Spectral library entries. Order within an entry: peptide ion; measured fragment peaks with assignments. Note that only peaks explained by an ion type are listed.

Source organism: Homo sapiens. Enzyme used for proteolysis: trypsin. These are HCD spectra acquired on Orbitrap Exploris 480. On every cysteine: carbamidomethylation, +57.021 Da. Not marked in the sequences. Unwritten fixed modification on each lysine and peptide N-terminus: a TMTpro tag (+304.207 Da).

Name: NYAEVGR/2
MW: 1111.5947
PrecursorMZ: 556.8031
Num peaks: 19
112.09 15 R-17 immonium
136.08 16 Y immonium
158.09 32 y1-17
175.12 96 y1
215.11 35 y2-17
232.14 19 y2
305.21 36 whole tag
314.18 18 y3-17
331.21 100 y3
364.15 10 YAE internal
419.26 21 b1
531.29 10 y5
554.32 14 a2
582.32 52 b2
653.36 38 b3
694.35 14 y6
754.40 27 a4
782.40 95 b4
881.47 15 b5
Confidence: 99%

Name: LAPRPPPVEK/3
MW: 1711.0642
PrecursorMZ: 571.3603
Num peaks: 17
112.09 29 R-17 immonium
305.21 82 whole tag
371.75 21 b4(2+)
388.74 16 y4(2+)
390.30 15 a1
411.76 19 b5-17(2+)
418.30 43 b1
437.27 22 y5(2+)
451.32 100 y1
485.80 13 y6(2+)
489.33 76 b2
580.36 32 y2
647.89 12 y9(2+)
725.46 34 b4-17
742.49 14 b4
873.53 18 y5
970.59 36 y6
Confidence: 99%